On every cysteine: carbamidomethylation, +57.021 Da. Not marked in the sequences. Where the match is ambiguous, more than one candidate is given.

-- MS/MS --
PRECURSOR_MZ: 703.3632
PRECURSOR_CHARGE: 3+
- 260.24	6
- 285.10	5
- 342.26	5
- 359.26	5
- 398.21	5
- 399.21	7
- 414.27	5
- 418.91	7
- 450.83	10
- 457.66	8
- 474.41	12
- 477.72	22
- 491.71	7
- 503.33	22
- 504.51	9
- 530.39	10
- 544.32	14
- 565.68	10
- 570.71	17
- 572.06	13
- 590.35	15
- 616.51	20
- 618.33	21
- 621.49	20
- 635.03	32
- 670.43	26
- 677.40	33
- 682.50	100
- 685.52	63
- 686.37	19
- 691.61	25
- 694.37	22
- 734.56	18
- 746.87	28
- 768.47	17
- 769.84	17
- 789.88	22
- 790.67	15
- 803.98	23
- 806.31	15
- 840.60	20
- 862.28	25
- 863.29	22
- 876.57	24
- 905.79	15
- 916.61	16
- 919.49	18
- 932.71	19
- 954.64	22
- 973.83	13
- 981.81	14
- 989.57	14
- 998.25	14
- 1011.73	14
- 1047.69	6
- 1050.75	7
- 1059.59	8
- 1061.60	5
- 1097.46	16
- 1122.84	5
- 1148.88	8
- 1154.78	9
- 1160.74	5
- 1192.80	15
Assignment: VGMELFYQEGPQLINEIK
Confidence: very high
Precursor error: +0.8 ppm
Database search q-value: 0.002
Protein match: Orotidine 5'-phosphate decarboxylase (pyrF, A6QGA5)
Measured neutral mass: 2107.068 Da
Identified fragments: 503.33 -> y4; 616.51 -> y5; 954.64 -> y8; 1011.73 -> y9; 635.03 -> y11²⁺; 789.88 -> y13²⁺; 530.39 -> b5; 677.40 -> b6; 1097.46 -> b9; 746.87 -> b13²⁺; 981.81 -> b17²⁺; 399.21 -> b4-H2O; 840.60 -> b7 or y7-NH3; 504.51 -> y4 isotope

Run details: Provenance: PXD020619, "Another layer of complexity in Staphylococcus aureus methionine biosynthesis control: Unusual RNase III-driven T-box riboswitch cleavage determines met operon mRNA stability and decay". The origin of the sample is Staphylococcus aureus subsp. aureus str. Newman. Sample details: strain: Newman; material: cells; medium: chemically defined medium without methionine; treatment: methionine addition after methionine deprivation; dose: 10 mM methionine. Digested with trypsin. The fragment scans are low resolution (about ±0.5 m/z).